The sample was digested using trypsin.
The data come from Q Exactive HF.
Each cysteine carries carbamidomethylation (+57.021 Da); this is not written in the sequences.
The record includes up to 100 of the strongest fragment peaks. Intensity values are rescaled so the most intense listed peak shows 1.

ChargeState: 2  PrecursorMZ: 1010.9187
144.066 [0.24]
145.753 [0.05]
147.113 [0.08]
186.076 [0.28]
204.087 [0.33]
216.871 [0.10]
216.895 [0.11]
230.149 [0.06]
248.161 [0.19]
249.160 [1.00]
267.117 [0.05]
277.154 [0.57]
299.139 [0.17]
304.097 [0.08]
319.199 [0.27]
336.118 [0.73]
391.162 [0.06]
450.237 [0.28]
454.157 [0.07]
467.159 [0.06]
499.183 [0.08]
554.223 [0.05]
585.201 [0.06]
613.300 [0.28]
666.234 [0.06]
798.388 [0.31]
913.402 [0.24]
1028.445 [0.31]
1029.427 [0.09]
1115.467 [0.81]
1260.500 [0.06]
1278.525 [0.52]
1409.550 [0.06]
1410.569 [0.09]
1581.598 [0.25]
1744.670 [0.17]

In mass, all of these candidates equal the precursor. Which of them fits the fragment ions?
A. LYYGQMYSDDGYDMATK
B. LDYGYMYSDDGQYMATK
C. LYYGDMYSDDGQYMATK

C
Match counts for b and y ions: 7 for A, 11 for B and 14 for C.

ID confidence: 0.99
Labelled peaks: y1 at 147.113, y2 at 248.161, y3 at 319.199, y4 at 450.237, y5 at 613.300, y7 at 798.388, y8 at 913.402, y9 at 1028.445, y10 at 1115.467, y11 at 1278.525, y12 at 1409.550, y14 at 1581.598, y15 at 1744.670, b2 at 277.154, y2-18 at 230.149, y11-18 at 1260.500, a2 at 249.160, internal GDM at 304.097, internal YGD at 336.118, internal YGDM at 467.159, internal YYGD at 499.183